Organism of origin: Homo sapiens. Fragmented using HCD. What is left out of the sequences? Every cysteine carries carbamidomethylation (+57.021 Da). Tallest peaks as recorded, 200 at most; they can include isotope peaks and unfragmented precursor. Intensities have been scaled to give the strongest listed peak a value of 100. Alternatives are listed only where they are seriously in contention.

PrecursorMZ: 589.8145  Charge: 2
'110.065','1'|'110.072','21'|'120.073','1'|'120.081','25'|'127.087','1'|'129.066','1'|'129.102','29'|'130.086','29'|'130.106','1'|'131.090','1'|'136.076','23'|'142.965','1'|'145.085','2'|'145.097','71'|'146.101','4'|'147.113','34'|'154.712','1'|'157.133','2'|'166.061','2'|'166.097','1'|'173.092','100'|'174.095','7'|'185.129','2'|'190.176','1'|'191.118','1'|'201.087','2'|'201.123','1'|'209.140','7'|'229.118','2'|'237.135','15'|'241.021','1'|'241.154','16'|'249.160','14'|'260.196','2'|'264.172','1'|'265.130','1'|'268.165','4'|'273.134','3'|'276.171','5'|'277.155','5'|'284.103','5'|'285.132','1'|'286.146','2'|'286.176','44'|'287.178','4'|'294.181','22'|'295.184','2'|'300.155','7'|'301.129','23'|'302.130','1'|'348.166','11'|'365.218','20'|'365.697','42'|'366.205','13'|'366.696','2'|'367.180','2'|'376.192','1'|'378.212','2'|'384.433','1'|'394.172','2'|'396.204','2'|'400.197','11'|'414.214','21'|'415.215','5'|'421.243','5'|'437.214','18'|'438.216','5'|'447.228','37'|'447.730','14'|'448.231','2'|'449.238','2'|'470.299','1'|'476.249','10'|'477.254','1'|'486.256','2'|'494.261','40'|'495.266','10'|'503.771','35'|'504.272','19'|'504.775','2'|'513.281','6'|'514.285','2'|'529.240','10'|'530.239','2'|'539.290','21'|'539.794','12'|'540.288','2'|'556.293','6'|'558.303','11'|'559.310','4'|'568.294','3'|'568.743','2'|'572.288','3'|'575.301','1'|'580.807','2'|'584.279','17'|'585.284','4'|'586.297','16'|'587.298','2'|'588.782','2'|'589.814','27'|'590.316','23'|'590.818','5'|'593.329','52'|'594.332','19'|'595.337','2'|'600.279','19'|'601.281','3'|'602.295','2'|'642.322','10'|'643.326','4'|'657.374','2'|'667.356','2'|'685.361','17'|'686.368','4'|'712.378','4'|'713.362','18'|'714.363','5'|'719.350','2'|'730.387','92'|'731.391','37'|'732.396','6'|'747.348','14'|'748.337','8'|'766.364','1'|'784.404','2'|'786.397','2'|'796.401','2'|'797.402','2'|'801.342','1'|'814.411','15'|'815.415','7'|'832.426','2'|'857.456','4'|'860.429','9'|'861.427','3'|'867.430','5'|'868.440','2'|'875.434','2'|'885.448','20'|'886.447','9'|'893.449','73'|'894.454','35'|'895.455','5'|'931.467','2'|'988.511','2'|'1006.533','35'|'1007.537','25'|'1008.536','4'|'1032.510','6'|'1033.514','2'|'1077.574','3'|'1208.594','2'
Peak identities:
| m/z | ion |
|---|---|
| 173.092 | b2 |
| 730.387 | y6 |
| 893.449 | y7 |
| 145.097 | a2 |
| 593.329 | y5 |
| 286.176 | b3 |
| 365.697 | y6^2 |
| 494.261 | y4 |
| 731.391 | y6 13C |
| 447.228 | y7^2 |
| 1006.533 | y8 |
| 503.771 | y8^2 |
| 894.454 | y7 13C |
| 147.113 | y1 |
| 129.102 | y1-18 |
| 130.086 | y1-17 |
| 589.814 | precursor^2 |
| 1007.537 | y8 13C |
| 120.081 | F immonium |
| 590.316 | precursor^2 13C |
| 136.076 | Y immonium |
| 301.129 | internal YH |
| 294.181 | y2 |
| 110.072 | H immonium |
| 539.290 | y9^2 |
| 414.214 | internal LYH |
| 885.448 | b8 |
| 365.218 | y3 |
| 504.272 | y8^2 13C |
| 594.332 | y5 13C |
| 713.362 | y6-17 |
| 437.214 | internal HVEA |
| 685.361 | b6 |
| 586.297 | b5 |
| 814.411 | b7 |
| 237.135 | internal HV |
| 447.730 | y7^2 13C |
| 539.794 | y9^2 13C |
| 400.197 | internal YHV |
| 558.303 | a5 |
| 495.266 | y4 13C |
| 529.240 | internal YHVE |
| 476.249 | y4-18 |
| 886.447 | b8 13C |
| 209.140 | internal HV-28 |
| 174.095 | b2 13C |
| 300.155 | internal VEA |
| 815.415 | b7 13C |
| 732.396 | y6 13C2 |
| 513.281 | internal LYHV |
| 1032.510 | b9 |
| 895.455 | y7 13C2 |
| 276.171 | y2-18 |
| 714.363 | y6-17 13C |
| 438.216 | internal HVEA 13C |
| 867.430 | b8-18 |
| 421.243 | a4 |
| 277.155 | y2-17 |
| 590.818 | precursor^2 13C2 |
| 415.215 | internal LYH 13C |
| 268.165 | b3-18 |
| 146.101 | a2 13C |
| 559.310 | a5 13C |
| 686.368 | b6 13C |
| 287.178 | b3 13C |
| 857.456 | a8 |
| 1008.536 | y8 13C2 |
| 712.378 | y6-18 |
| 273.134 | internal YH-28 |
| 1077.574 | y9 |
| 657.374 | a6 |
| 201.087 | internal EA |
| 1033.514 | b9 13C |
| 229.118 | internal VE |
| 587.298 | b5 13C |
| 580.807 | precursor-18^2 |
| 449.238 | b4 |
| 295.184 | y2 13C |
| 157.133 | internal AL-28 |
| 868.440 | b8-18 13C |
| 530.239 | internal YHVE 13C |
| 667.356 | b6-18 |
| 796.401 | b7-18 |
| 514.285 | internal LYHV 13C |
| 185.129 | internal AL |
| 797.402 | b7-18 13C |
| 504.775 | y8^2 13C2 |
| 875.434 | y7-18 |
| 448.231 | y7^2 13C2 |
| 595.337 | y5 13C2 |
| 201.123 | internal VE-28 |
| 302.130 | internal YH 13C |
| 477.254 | y4-18 13C |
| 130.106 | y1-18 13C |
| 131.090 | y1-17 13C |
Proposed peptide: TALYHVEAFK, 99%
Calculated mass: 1177.6132 Da | Precursor error: +1.1 ppm | Protein's organism: Homo sapiens